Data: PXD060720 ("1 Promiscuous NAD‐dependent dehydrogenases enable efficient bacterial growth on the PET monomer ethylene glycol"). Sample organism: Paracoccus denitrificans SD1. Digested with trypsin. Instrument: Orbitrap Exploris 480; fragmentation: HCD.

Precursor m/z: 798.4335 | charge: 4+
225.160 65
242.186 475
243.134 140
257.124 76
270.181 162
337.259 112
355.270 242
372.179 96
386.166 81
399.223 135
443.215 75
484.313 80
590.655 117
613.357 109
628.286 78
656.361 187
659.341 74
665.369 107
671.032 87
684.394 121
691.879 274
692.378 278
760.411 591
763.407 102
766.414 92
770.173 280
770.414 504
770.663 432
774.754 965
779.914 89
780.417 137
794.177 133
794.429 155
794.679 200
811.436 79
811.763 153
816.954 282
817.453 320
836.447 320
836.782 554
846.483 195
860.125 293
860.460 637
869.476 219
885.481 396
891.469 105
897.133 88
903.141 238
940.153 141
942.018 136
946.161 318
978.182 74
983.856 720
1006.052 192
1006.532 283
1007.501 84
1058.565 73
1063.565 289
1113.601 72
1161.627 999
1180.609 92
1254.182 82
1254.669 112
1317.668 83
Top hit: LKLEEAGQPVDQLHIHAPRPDVVTAGPFR (secure)
Theoretical neutral mass: 3189.7047 Da; Error: +0.1 ppm; Cleavages seen: 16 of 28; Species: Paracoccus denitrificans; Order not shown by the fragments: L1-K2, G7-Q8, P9-V10, P18-R19, P20-D21, V22-R29
Identified fragments:
225.16: b2-NH3
242.19: b2
243.13: int(LE)
257.12: int(AGQ)
337.26: b3-H2O
355.27: b3
372.18: int(LEE)
386.17: int(EAGQ)
443.22: int(LEEA)
484.31: b4
590.66: y16³⁺
613.36: b5
656.36: y12²⁺
671.03: y18³⁺
684.39: b6
691.88: y13²⁺
692.38: y13²⁺ isotope
760.41: y14²⁺
774.75: y21³⁺
779.91: b14²⁺
780.42: b14²⁺ isotope
794.18: precursor-NH3⁴⁺
794.43: precursor-NH3⁴⁺ isotope
794.68: precursor-NH3⁴⁺ 2nd isotope
816.95: y15²⁺
817.45: y15²⁺ isotope
836.45: b15²⁺
846.48: y8
860.13: y24³⁺
860.46: y24³⁺ isotope
869.48: b8
885.48: y16²⁺
903.14: y25³⁺
942.02: y17²⁺
946.16: y26³⁺
983.86: y27³⁺
1006.05: y18²⁺
1058.57: y10
1063.57: y19²⁺
1161.63: y21²⁺
1180.61: b11